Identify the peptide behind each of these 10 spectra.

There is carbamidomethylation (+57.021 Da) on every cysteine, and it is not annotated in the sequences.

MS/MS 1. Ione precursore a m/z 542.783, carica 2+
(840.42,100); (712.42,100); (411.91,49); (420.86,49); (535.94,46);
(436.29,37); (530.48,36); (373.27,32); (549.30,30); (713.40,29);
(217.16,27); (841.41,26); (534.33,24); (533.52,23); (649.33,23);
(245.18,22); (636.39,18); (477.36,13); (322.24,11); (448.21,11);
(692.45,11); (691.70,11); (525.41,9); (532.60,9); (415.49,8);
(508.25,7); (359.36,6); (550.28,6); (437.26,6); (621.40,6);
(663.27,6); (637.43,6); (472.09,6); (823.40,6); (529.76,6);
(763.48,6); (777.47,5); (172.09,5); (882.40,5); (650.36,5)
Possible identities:
#1 MLQYINFR [almost certain]
Modifications: none; Molecular formula: C50H77N13O12S; Matched intensity: 65%; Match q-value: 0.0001
Peak assignments:
(840.42,100) y6; (712.42,100) y5; (411.91,49) ?; (420.86,49) y6^2+; (535.94,46) ?;
(436.29,37) y3; (530.48,36) ?; (373.27,32) b3; (549.30,30) y4; (713.40,29) y5 M+1;
(217.16,27) a2; (841.41,26) y6 M+1; (534.33,24) ?; (533.52,23) ?; (649.33,23) b5;
(245.18,22) b2; (636.39,18) ?; (477.36,13) y7^2+; (322.24,11) y2; (448.21,11) ?;
(692.45,11) ?; (691.70,11) ?; (525.41,9) ?; (532.60,9) ?; (415.49,8) ?;
(508.25,7) a4; (359.36,6) ?; (550.28,6) y4 M+1; (437.26,6) y3 M+1; (621.40,6) a5;
(663.27,6) ?; (637.43,6) ?; (472.09,6) ?; (823.40,6) y6-NH3; (529.76,6) ?;
(763.48,6) b6; (777.47,5) ?; (172.09,5) ?; (882.40,5) a7; (650.36,5) b5 M+1

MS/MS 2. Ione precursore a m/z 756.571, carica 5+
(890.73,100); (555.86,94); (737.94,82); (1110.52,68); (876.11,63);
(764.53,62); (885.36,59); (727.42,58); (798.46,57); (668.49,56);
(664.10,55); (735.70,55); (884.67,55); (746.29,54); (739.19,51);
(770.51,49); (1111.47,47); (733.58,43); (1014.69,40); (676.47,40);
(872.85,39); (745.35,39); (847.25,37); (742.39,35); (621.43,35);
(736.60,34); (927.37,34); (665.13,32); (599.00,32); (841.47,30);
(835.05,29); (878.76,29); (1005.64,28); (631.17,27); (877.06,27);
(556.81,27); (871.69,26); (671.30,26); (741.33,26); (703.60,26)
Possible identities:
#1 QMPVHYGSQDLHFVTISSPLATQMPQASGAAYAFK [highly likely]
Modifications: none; Molecular formula: C170H256N44O50S2; Matched intensity: 17%; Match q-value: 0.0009
Peak assignments:
(890.73,100) ?; (555.86,94) ?; (737.94,82) ?; (1110.52,68) y11; (876.11,63) ?;
(764.53,62) ?; (885.36,59) y9; (727.42,58) y7; (798.46,57) ?; (668.49,56) ?;
(664.10,55) ?; (735.70,55) ?; (884.67,55) ?; (746.29,54) ?; (739.19,51) ?;
(770.51,49) ?; (1111.47,47) y11 M+1; (733.58,43) ?; (1014.69,40) b18^2+; (676.47,40) ?;
(872.85,39) ?; (745.35,39) ?; (847.25,37) ?; (742.39,35) ?; (621.43,35) ?;
(736.60,34) ?; (927.37,34) ?; (665.13,32) ?; (599.00,32) ?; (841.47,30) ?;
(835.05,29) ?; (878.76,29) ?; (1005.64,28) b18-H2O^2+; (631.17,27) ?; (877.06,27) ?;
(556.81,27) ?; (871.69,26) ?; (671.30,26) ?; (741.33,26) ?; (703.60,26) ?

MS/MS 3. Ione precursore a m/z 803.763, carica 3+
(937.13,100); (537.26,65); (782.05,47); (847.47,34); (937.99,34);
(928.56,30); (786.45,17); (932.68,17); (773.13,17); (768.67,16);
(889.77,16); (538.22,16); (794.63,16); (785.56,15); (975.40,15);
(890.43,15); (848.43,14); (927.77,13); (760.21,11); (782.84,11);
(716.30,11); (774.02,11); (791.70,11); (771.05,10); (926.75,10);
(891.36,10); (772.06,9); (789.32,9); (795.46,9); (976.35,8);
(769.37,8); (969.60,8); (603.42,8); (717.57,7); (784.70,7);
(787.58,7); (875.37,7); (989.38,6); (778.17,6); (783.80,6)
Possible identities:
#1 APNHFQAVNLLTQQPNVPPPAR [highly likely]
Modifications: none; Molecular formula: C108H169N33O30; Matched intensity: 46%; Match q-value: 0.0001
Peak assignments:
(937.13,100) b17^2+; (537.26,65) y5; (782.05,47) b14^2+; (847.47,34) y8; (937.99,34) ?;
(928.56,30) ?; (786.45,17) ?; (932.68,17) ?; (773.13,17) y14^2+ or b14-H2O^2+; (768.67,16) ?;
(889.77,16) ?; (538.22,16) y5 M+1; (794.63,16) ?; (785.56,15) ?; (975.40,15) y9;
(890.43,15) ?; (848.43,14) y8 M+1; (927.77,13) ?; (760.21,11) ?; (782.84,11) ?;
(716.30,11) ?; (774.02,11) ?; (791.70,11) ?; (771.05,10) ?; (926.75,10) ?;
(891.36,10) ?; (772.06,9) ?; (789.32,9) ?; (795.46,9) ?; (976.35,8) y9 M+1;
(769.37,8) ?; (969.60,8) ?; (603.42,8) ?; (717.57,7) ?; (784.70,7) ?;
(787.58,7) ?; (875.37,7) ?; (989.38,6) ?; (778.17,6) ?; (783.80,6) ?

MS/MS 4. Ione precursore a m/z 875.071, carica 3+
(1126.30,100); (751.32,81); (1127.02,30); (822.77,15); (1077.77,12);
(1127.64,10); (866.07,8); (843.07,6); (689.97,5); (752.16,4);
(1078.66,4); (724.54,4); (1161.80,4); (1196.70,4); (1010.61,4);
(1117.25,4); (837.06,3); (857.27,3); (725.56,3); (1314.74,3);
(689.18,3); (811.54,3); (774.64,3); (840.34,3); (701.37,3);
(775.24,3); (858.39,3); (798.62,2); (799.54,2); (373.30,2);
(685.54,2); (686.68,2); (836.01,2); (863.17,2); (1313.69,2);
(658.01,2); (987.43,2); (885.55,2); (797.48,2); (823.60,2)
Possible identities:
#1 MGLAPPPPVDQEDHEGDVSYVNEK [highly likely]
Modifications: none; Molecular formula: C113H171N29O41S; Matched intensity: 57%; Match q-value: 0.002
Peak assignments:
(1126.30,100) y20^2+; (751.32,81) y20^3+; (1127.02,30) ?; (822.77,15) ?; (1077.77,12) y19^2+;
(1127.64,10) ?; (866.07,8) ?; (843.07,6) ?; (689.97,5) ?; (752.16,4) ?;
(1078.66,4) ?; (724.54,4) ?; (1161.80,4) y21^2+; (1196.70,4) ?; (1010.61,4) y9;
(1117.25,4) ?; (837.06,3) ?; (857.27,3) ?; (725.56,3) ?; (1314.74,3) ?;
(689.18,3) ?; (811.54,3) ?; (774.64,3) ?; (840.34,3) ?; (701.37,3) ?;
(775.24,3) ?; (858.39,3) ?; (798.62,2) ?; (799.54,2) ?; (373.30,2) ?;
(685.54,2) ?; (686.68,2) ?; (836.01,2) b16^2+; (863.17,2) ?; (1313.69,2) ?;
(658.01,2) ?; (987.43,2) ?; (885.55,2) ?; (797.48,2) ?; (823.60,2) ?

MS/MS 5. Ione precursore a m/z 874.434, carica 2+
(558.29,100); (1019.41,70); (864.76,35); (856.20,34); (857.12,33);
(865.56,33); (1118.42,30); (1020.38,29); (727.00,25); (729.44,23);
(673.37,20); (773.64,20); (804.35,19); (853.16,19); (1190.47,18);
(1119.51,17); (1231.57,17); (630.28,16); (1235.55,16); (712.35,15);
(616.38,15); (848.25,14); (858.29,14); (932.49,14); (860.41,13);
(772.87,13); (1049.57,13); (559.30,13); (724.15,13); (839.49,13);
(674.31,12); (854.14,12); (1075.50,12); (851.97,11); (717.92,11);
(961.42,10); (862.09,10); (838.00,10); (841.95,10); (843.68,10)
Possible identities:
#1 SNVTDLVSQMDPTGKR [almost certain]
Modifications: none; Molecular formula: C71H122N22O27S; Matched intensity: 51%; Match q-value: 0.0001
Peak assignments:
(558.29,100) y5; (1019.41,70) y9; (864.76,35) ?; (856.20,34) ?; (857.12,33) ?;
(865.56,33) ?; (1118.42,30) y10; (1020.38,29) y9 M+1; (727.00,25) ?; (729.44,23) b7;
(673.37,20) y6; (773.64,20) ?; (804.35,19) y7; (853.16,19) ?; (1190.47,18) b11;
(1119.51,17) y10 M+1; (1231.57,17) y11; (630.28,16) b6; (1235.55,16) ?; (712.35,15) b7-NH3;
(616.38,15) y11^2+; (848.25,14) ?; (858.29,14) ?; (932.49,14) y8; (860.41,13) ?;
(772.87,13) ?; (1049.57,13) ?; (559.30,13) y5 M+1; (724.15,13) ?; (839.49,13) ?;
(674.31,12) ?; (854.14,12) ?; (1075.50,12) b10; (851.97,11) ?; (717.92,11) ?;
(961.42,10) ?; (862.09,10) ?; (838.00,10) ?; (841.95,10) ?; (843.68,10) ?

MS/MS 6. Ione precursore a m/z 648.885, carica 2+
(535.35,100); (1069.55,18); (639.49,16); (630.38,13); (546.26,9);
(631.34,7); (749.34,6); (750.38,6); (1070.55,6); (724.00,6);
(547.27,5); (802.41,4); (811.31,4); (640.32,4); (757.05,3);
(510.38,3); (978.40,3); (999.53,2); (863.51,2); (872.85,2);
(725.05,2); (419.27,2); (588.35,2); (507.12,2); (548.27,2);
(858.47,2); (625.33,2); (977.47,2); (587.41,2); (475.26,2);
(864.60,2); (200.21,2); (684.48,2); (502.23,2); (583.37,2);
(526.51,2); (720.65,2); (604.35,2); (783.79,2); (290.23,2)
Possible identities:
#1 NIPGITLINVSR [highly likely]
Modifications: none; Molecular formula: C57H101N17O17; Matched intensity: 57%; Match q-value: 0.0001
Peak assignments:
(535.35,100) y10^2+; (1069.55,18) y10; (639.49,16) precursor-H2O^2+; (630.38,13) ?; (546.26,9) ?;
(631.34,7) ?; (749.34,6) ?; (750.38,6) ?; (1070.55,6) y10 M+1; (724.00,6) ?;
(547.27,5) ?; (802.41,4) y7; (811.31,4) ?; (640.32,4) ?; (757.05,3) ?;
(510.38,3) ?; (978.40,3) ?; (999.53,2) ?; (863.51,2) ?; (872.85,2) ?;
(725.05,2) ?; (419.27,2) ?; (588.35,2) y5; (507.12,2) ?; (548.27,2) ?;
(858.47,2) ?; (625.33,2) ?; (977.47,2) ?; (587.41,2) ?; (475.26,2) ?;
(864.60,2) ?; (200.21,2) ?; (684.48,2) ?; (502.23,2) ?; (583.37,2) ?;
(526.51,2) ?; (720.65,2) ?; (604.35,2) ?; (783.79,2) ?; (290.23,2) ?

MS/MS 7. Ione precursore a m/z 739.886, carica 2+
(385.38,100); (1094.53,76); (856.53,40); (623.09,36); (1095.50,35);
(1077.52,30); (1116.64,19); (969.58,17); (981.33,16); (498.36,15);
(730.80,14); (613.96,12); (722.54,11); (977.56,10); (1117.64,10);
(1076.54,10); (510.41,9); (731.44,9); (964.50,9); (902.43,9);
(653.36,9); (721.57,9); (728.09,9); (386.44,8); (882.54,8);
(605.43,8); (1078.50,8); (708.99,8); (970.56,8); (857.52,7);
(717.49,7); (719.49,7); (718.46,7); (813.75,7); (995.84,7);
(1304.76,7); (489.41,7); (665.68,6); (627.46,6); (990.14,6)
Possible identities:
#1 SFQFLNDEIPIR [almost certain]
Modifications: none; Molecular formula: C68H103N17O20; Matched intensity: 80%; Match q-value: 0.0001
Peak assignments:
(385.38,100) y3; (1094.53,76) b9; (856.53,40) y7; (623.09,36) y10^2+; (1095.50,35) b9 M+1;
(1077.52,30) b9-NH3; (1116.64,19) y9; (969.58,17) y8; (981.33,16) b8; (498.36,15) y4;
(730.80,14) precursor-H2O^2+; (613.96,12) y10-H2O^2+; (722.54,11) ?; (977.56,10) ?; (1117.64,10) y9 M+1;
(1076.54,10) b9-H2O; (510.41,9) b4; (731.44,9) ?; (964.50,9) b8-NH3; (902.43,9) ?;
(653.36,9) ?; (721.57,9) ?; (728.09,9) ?; (386.44,8) y3 M+1; (882.54,8) ?;
(605.43,8) b5-H2O; (1078.50,8) b9-NH3 M+1; (708.99,8) ?; (970.56,8) y8 M+1; (857.52,7) y7 M+1;
(717.49,7) ?; (719.49,7) b6-H2O; (718.46,7) ?; (813.75,7) ?; (995.84,7) ?;
(1304.76,7) b11; (489.41,7) ?; (665.68,6) ?; (627.46,6) y5; (990.14,6) ?

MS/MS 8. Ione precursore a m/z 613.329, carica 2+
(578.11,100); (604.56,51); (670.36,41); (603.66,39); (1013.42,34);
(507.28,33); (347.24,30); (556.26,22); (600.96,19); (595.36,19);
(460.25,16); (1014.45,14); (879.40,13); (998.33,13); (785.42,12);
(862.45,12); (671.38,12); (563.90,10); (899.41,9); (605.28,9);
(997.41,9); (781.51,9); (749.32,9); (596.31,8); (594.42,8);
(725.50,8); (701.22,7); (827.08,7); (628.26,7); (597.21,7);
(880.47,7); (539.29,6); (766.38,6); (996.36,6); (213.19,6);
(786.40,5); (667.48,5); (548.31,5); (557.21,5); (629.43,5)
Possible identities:
#1 VINNDPIIGDR [almost certain]
Modifications: none; Molecular formula: C52H88N16O18; Matched intensity: 57%; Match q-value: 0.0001
Peak assignments:
(578.11,100) ?; (604.56,51) precursor-H2O^2+; (670.36,41) y6; (603.66,39) ?; (1013.42,34) y9;
(507.28,33) y9^2+; (347.24,30) y3; (556.26,22) b5; (600.96,19) ?; (595.36,19) ?;
(460.25,16) y4; (1014.45,14) y9 M+1; (879.40,13) b8; (998.33,13) ?; (785.42,12) y7;
(862.45,12) b8-NH3; (671.38,12) y6 M+1; (563.90,10) y10^2+; (899.41,9) y8; (605.28,9) precursor-NH3^2+;
(997.41,9) ?; (781.51,9) ?; (749.32,9) b7-NH3; (596.31,8) ?; (594.42,8) ?;
(725.50,8) ?; (701.22,7) ?; (827.08,7) ?; (628.26,7) ?; (597.21,7) ?;
(880.47,7) b8 M+1; (539.29,6) b5-NH3; (766.38,6) b7; (996.36,6) y9-NH3; (213.19,6) b2;
(786.40,5) y7 M+1; (667.48,5) ?; (548.31,5) ?; (557.21,5) b5 M+1; (629.43,5) ?

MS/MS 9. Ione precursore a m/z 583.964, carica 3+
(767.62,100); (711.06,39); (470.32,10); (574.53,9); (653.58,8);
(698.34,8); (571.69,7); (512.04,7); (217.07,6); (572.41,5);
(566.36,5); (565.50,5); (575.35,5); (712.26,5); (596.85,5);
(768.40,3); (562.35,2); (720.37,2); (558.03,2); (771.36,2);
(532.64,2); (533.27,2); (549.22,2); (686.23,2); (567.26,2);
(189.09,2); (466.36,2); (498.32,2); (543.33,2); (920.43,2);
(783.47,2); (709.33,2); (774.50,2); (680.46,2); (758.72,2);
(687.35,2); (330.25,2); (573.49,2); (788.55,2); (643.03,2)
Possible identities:
#1 SEIDLQNIKDQYQR [almost certain]
Modifications: none; Molecular formula: C74H120N22O27; Matched intensity: 60%; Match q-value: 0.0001
Peak assignments:
(767.62,100) y12^2+; (711.06,39) y11^2+; (470.32,10) ?; (574.53,9) ?; (653.58,8) y10^2+;
(698.34,8) ?; (571.69,7) ?; (512.04,7) ?; (217.07,6) b2; (572.41,5) ?;
(566.36,5) ?; (565.50,5) ?; (575.35,5) ?; (712.26,5) ?; (596.85,5) y9^2+;
(768.40,3) ?; (562.35,2) ?; (720.37,2) ?; (558.03,2) b5; (771.36,2) ?;
(532.64,2) y8^2+; (533.27,2) ?; (549.22,2) ?; (686.23,2) b6; (567.26,2) ?;
(189.09,2) ?; (466.36,2) ?; (498.32,2) ?; (543.33,2) ?; (920.43,2) ?;
(783.47,2) ?; (709.33,2) ?; (774.50,2) ?; (680.46,2) ?; (758.72,2) ?;
(687.35,2) ?; (330.25,2) ?; (573.49,2) ?; (788.55,2) ?; (643.03,2) ?

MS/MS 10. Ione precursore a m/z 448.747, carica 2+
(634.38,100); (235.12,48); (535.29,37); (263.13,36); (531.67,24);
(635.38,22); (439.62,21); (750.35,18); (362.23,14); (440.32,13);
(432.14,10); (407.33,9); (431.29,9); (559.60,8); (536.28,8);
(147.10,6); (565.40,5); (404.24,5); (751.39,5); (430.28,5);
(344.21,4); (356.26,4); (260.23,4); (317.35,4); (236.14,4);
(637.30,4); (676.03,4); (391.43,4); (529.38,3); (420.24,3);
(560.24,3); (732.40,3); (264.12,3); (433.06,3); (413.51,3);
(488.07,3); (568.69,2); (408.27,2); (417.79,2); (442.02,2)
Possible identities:
#1 DFVQFIK [almost certain]
Modifications: none; Molecular formula: C44H65N9O11; Matched intensity: 74%; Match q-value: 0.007
Peak assignments:
(634.38,100) y5; (235.12,48) a2; (535.29,37) y4; (263.13,36) b2; (531.67,24) ?;
(635.38,22) y5 M+1; (439.62,21) precursor-H2O^2+; (750.35,18) b6; (362.23,14) b3; (440.32,13) ?;
(432.14,10) ?; (407.33,9) y3; (431.29,9) ?; (559.60,8) ?; (536.28,8) y4 M+1;
(147.10,6) y1; (565.40,5) ?; (404.24,5) ?; (751.39,5) b6 M+1; (430.28,5) ?;
(344.21,4) b3-H2O; (356.26,4) ?; (260.23,4) y2; (317.35,4) ?; (236.14,4) ?;
(637.30,4) b5; (676.03,4) ?; (391.43,4) y6^2+; (529.38,3) ?; (420.24,3) ?;
(560.24,3) ?; (732.40,3) b6-H2O; (264.12,3) ?; (433.06,3) ?; (413.51,3) ?;
(488.07,3) ?; (568.69,2) ?; (408.27,2) y3 M+1; (417.79,2) ?; (442.02,2) ?

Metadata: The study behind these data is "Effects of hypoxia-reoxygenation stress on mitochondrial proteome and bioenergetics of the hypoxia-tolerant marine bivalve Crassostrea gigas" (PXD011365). The sample derives from Magallana gigas. The sample: material: gill mitochondria; extract: phosphoprotein-enriched mitochondrial proteins. The protease here was trypsin. The fragment scans are low resolution (about ±0.5 m/z).